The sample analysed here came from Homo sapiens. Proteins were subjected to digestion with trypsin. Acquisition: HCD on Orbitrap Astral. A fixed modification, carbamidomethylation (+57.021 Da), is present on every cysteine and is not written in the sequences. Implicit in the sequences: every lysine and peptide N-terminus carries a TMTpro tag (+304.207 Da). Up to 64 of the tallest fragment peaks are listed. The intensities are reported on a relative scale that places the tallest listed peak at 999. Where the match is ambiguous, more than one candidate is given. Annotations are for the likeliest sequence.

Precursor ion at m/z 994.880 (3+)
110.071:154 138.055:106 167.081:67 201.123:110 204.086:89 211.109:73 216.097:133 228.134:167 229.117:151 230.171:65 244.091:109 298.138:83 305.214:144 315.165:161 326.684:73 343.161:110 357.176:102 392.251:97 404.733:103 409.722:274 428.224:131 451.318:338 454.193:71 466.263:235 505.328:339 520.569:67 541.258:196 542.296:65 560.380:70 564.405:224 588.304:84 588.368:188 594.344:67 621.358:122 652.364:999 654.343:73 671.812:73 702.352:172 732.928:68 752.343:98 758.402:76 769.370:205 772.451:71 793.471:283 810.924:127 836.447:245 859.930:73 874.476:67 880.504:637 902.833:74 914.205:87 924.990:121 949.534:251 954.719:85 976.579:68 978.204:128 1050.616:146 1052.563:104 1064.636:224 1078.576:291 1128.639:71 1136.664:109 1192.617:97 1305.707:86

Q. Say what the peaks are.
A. 451.32 is y1; 564.41 is y2; 793.47 is y4; 880.50 is y5; 1064.64 is y7; 392.25 is b1; 505.33 is b2; 652.36 is b3; 836.45 is b5; 949.53 is b6; 1078.58 is b7; 1192.62 is b8; 1305.71 is b9; 588.37 is b3-CH4SO; 772.45 is b5-CH4SO; 201.12 is internal SL; 216.10 is internal SQ; 228.13 is internal NL; 229.12 is internal LD; 244.09 is internal EN; 315.17 is internal SQV; 343.16 is internal NLD; 357.18 is internal LEN; 541.26 is internal PSLEN; 654.34 is internal PSLENL; 305.21 is tag ion

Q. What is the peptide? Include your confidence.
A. {"SLM[Oxidation]PSLENLDLSQVAAISNDLK": 0.99}

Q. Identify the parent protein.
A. Neurofilament light polypeptide (NEFL, P07196), residues 63 to 84.

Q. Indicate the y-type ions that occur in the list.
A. y1, y2, y4, y5 and y7.

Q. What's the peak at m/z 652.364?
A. m/z 652.364 = b3; the first 3 residues (SLM), charge 1+.